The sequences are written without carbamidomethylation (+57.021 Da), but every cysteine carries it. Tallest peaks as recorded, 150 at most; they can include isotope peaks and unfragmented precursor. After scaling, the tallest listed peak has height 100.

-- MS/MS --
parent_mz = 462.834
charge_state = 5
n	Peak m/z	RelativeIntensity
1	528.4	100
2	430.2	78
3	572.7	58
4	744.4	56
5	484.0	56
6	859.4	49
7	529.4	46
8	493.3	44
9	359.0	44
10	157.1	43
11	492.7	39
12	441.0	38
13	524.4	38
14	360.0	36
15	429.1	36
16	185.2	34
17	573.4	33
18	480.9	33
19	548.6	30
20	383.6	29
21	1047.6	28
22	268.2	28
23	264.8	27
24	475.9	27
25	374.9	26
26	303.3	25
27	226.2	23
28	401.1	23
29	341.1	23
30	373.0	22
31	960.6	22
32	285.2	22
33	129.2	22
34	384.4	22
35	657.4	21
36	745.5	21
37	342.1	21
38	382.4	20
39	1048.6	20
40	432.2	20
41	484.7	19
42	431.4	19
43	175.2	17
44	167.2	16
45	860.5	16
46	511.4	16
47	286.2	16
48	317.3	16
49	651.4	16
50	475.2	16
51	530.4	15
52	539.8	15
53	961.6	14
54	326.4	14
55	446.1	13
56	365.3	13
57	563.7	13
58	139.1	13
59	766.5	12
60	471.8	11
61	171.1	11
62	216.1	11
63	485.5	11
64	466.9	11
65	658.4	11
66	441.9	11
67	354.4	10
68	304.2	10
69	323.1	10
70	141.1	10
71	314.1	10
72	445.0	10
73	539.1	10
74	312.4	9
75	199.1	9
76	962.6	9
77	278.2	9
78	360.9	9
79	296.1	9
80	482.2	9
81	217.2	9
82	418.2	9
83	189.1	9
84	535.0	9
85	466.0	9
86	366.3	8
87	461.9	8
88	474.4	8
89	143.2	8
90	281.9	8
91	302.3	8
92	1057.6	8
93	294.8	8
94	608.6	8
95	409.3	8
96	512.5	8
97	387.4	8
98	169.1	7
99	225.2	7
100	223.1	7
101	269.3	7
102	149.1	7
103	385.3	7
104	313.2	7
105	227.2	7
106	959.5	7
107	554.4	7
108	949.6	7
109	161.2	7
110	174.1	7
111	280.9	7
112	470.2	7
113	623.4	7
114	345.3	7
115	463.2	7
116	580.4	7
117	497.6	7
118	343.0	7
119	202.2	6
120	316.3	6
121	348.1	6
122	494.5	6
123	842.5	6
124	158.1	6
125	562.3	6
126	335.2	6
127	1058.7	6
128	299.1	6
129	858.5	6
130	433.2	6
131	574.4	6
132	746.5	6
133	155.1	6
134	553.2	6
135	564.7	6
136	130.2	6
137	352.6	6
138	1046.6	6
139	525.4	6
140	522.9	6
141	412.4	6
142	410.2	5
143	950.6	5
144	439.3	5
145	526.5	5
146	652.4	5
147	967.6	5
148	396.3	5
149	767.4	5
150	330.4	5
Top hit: unknown
Measured neutral mass: 2309.134 Da

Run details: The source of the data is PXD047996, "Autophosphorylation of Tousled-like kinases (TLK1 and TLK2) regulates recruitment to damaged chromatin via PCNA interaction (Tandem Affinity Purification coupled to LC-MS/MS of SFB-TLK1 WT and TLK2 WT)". Organism(s): Homo sapiens. The study asks how Tousled-like kinases TLK1 and TLK2 are recruited to damaged chromatin. This dataset holds tandem affinity purification mass spectrometry of tagged wild-type TLK1 and TLK2 expressed in HEK293T cells to identify their interaction partners. Sample details: strain: HEK293T; material: cell lysate, soluble fraction; genotype: overexpression of SFB-tagged TLK1 wild type; treatment: bait SFB-TLK1; time: 24 hours after transfection; medium: DMEM with 10% fetal bovine serum; extract: tandem affinity purification (streptavidin, S-protein). For these measurements the instrument was Orbitrap Fusion. MS2 resolution: low (0.5 m/z tolerance).